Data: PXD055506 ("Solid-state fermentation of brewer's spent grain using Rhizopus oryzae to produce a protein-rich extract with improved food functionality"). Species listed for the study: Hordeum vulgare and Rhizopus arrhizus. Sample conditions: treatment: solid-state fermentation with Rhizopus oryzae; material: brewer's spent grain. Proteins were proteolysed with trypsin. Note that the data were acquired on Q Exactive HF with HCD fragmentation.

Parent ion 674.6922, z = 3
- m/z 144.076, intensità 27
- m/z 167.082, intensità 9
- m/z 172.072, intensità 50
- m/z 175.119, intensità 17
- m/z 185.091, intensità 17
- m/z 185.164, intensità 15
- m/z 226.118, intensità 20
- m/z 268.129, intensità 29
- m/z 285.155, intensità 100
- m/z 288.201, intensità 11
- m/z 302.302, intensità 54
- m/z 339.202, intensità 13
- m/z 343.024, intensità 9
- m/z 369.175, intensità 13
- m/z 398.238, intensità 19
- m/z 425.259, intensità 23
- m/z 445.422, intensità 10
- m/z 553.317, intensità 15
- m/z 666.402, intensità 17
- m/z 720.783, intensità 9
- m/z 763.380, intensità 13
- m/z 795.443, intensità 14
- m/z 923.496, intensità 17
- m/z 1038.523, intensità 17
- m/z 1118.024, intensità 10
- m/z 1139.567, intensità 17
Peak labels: y_1 +R = 175.119, y_2 +L = 288.201, y_3 +H = 425.259, y_4 +Q = 553.317, y_5 +L = 666.402, y_6 +E = 795.443, y_7 +Q = 923.496, y_8 +D = 1038.523, y_9 +T = 1139.567, y_13(2+) = 763.380, b_2 +NG = 172.072, b_3 +L = 285.155, b_4 +L = 398.238, b_3-NH3 = 268.129, a_2 = 144.076, int PS-H2O = 167.082, int PS = 185.091
Peptide: NGLLVPSTTTDQELQHLR
Probability: 99%
Runners-up: none
PTMs: none | Molecular formula: C86H144N26O30 | Calculated monoisotopic mass: 2021.0542 Da | Precursor mass error: +0.3 ppm | Intensity explained: 73% | Bond coverage: 13 of 17 | Source protein: Eukaryotic translation initiation factor 6 (TIF6, A0A9P6XA11) | Position in protein: 68-85 | Precursor neutral mass: 2021.055 Da | Order taken from the database: N1-G2, P6-T9